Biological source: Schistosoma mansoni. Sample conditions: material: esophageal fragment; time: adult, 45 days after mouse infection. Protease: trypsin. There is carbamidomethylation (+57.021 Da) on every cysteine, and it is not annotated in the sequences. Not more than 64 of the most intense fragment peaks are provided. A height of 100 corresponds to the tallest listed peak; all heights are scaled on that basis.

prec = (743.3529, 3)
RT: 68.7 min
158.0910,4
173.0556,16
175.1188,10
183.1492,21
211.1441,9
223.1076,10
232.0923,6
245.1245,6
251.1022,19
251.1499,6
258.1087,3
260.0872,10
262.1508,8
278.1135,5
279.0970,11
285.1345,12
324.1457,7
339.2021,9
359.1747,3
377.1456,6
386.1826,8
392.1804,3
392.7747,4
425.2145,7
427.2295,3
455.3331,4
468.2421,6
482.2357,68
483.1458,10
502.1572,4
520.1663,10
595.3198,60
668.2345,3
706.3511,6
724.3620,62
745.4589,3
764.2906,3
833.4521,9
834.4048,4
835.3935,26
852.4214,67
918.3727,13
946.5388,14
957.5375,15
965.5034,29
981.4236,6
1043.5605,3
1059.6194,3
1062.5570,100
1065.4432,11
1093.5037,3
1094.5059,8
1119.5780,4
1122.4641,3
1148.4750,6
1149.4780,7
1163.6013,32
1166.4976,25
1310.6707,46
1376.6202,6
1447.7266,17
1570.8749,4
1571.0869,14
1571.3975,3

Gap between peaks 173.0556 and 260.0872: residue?
The separation is 87.0316, consistent with serine (S) at residue mass 87.0320.

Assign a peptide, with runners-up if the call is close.
N[Deamidated]GSYNMIHFTPLQELGYSR
ID confidence: 0.95

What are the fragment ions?
1062.5570 = y9; 482.2357 = y4; 852.4214 = y7; 724.3620 = y6; 595.3198 = y5; 1310.6707 = y11; 1163.6013 = y10; 965.5034 = y8; 835.3935 = y7-NH3; 1166.4976 = b10; 183.1492 = internal PL-CO; 251.1022 = internal SY; 1447.7266 = y12; 173.0556 = b2; 918.3727 = b8; 285.1345 = internal HF; 1065.4432 = b9; 260.0872 = b3; 175.1188 = y1; 223.1076 = internal SY-CO; 520.1663 = b5-NH3; 339.2021 = internal PLQ; 211.1441 = internal PL; 262.1508 = y2; 386.1826 = internal HFT; 1149.4780 = b10-H2O M+1; 425.2145 = y3; 1376.6202 = b12; 706.3511 = y6-H2O; 1148.4750 = b10-H2O; 251.1499 = internal IH; 245.1245 = y2-NH3; 232.0923 = a3; 468.2421 = internal PLQE; 278.1135 = internal YN; 834.4048 = y7-H2O; 158.0910 = y1-NH3; 668.2345 = b6; 764.2906 = b7-NH3; 258.1087 = internal QE; 359.1747 = internal NMI

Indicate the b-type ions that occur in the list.
b2, b3, b6, b8, b9, b10 and b12.

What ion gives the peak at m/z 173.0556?
The peak at m/z 173.0556 is the ion b2, which here means the first 2 residues (NG), charge 1+.

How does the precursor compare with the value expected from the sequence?
The calculated m/z equals 743.3529; accordingly, the error equals 0.0 ppm.

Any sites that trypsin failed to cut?
No missed cleavages.